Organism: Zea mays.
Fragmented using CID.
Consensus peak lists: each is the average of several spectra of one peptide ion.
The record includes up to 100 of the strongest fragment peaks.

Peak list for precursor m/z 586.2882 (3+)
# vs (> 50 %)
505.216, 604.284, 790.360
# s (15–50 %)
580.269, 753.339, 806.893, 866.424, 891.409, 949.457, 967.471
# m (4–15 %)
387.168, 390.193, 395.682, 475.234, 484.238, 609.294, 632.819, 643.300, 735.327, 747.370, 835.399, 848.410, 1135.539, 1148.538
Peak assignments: 387.17 y7-NH3++ | 390.19 y4 | 395.68 y7++ | 475.23 b10-H2O++ | 484.24 b10++ | 505.22 y5 | 580.27 p-H2O+++ | 604.28 y6 | 609.29 b6 | 643.30 y12++ | 735.33 b8-H2O | 753.34 b8 | 790.36 y7 | 806.89 y15++ | 835.40 y16++ | 848.41 b9-H2O | 866.42 b9 | 891.41 y8 | 949.46 b10-H2O | 967.47 b10 | 1135.54 b11-H2O | 1148.54 y11
Likeliest peptide: SGDVLHGSLTWVDDAGK (99%)
Calculated monoisotopic mass: 1755.8428 Da | Bond coverage: 10 of 16 | Order not shown by the fragments: D3-L5, G7-S8, D14-K17